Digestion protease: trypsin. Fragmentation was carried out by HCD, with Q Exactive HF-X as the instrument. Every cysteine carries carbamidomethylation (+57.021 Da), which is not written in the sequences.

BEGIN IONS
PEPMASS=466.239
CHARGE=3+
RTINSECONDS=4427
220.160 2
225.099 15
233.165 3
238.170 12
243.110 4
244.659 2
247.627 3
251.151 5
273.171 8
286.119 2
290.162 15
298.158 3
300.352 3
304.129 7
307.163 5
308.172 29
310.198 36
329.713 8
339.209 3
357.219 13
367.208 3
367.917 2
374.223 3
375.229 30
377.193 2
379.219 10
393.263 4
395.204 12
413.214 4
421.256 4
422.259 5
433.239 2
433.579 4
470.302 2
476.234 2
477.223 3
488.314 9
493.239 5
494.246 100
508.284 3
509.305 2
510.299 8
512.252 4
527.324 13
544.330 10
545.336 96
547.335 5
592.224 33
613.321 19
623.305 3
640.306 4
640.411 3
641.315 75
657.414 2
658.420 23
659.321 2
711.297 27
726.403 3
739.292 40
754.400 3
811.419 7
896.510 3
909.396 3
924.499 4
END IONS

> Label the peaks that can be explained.
mz,ion
494.246,b4-H3PO4
545.336,y5
641.315,b5-H3PO4
739.292,b5
310.198,b2
592.224,b4
375.229,y3
308.172,internal-GLH
711.297,a5
658.420,y6
225.099,internal-HS
527.324,y5-H2O
357.219,y3-H2O
395.204,internal-GLHS
238.170,y2
379.219,b3-H3PO4
488.314,y4
329.713,y6(2+)
273.171,y5(2+)
811.419,b7-H3PO4
251.151,internal-LH
421.256,internal-LGLH
433.579,prec-H3PO4(3+)
924.499,b8-H3PO4
754.400,b6-H3PO4
640.411,y6-H2O
247.627,b4-H3PO4(2+)
909.396,b7
220.160,y2-H2O
470.302,y4-H2O
244.659,y4(2+)

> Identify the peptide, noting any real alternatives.
R[+6.0201]FS[+79.9663]DFLGLHSK[+4.0251]
Certainty: 0.99

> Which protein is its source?
Sorting nexin-2 (SNX2, O60749), residues 183 to 193.

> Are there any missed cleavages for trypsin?
None were missed.

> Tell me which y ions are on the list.
y2, y3, y4, y5 and y6.

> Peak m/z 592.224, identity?
The signal at m/z 592.224 is annotated b4: the first 4 residues (RFSD), charge 1+.